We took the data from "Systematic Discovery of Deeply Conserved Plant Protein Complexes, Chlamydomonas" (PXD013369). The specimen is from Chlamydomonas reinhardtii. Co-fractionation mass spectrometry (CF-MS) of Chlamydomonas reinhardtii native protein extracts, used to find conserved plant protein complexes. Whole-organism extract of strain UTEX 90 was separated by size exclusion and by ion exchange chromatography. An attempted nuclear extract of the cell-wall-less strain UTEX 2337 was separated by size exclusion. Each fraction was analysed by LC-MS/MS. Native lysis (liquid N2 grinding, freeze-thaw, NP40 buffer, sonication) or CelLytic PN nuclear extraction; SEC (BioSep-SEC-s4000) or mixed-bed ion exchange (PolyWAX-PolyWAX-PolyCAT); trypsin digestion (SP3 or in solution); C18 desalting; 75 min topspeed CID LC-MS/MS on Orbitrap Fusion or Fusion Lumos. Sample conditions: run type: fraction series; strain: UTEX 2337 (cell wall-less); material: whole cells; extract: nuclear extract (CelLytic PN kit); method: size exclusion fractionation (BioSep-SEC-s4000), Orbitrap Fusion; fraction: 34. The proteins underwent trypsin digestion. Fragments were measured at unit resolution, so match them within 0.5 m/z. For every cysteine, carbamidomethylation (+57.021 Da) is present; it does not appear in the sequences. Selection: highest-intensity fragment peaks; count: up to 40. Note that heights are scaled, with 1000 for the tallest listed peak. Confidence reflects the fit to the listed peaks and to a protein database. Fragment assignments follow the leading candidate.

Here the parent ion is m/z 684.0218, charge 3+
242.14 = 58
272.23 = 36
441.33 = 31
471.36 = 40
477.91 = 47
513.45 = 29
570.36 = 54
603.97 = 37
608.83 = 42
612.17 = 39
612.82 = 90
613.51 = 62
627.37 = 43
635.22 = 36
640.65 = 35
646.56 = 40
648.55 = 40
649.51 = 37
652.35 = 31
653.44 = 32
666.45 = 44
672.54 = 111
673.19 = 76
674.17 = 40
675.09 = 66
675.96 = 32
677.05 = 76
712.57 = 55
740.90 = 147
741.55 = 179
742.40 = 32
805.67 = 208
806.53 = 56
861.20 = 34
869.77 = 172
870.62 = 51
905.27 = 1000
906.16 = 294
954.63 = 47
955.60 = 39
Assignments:
471.36	y4
954.63	y9
477.91	y9^2
612.82	y12^2
648.55	y13^2
677.05	y14^2
712.57	y15^2
805.67	y17^2
869.77	y18^2
905.27	y19^2
242.14	b2
441.33	b4
627.37	b6
740.90	y16^2 or b16^2
Hits:
1) LQAQEGAGAAQAPASEVPAKR (0.99)
Calculated mass: 2049.0603 Da
Precursor mass error: -8.2 ppm
Share of listed intensity explained: 57%
Cleavages seen: 9 of 20
Taxon: Chlamydomonas reinhardtii
Order taken from the database: L1-Q2, E5-G6, A10-A12, P13-V17, P18-R21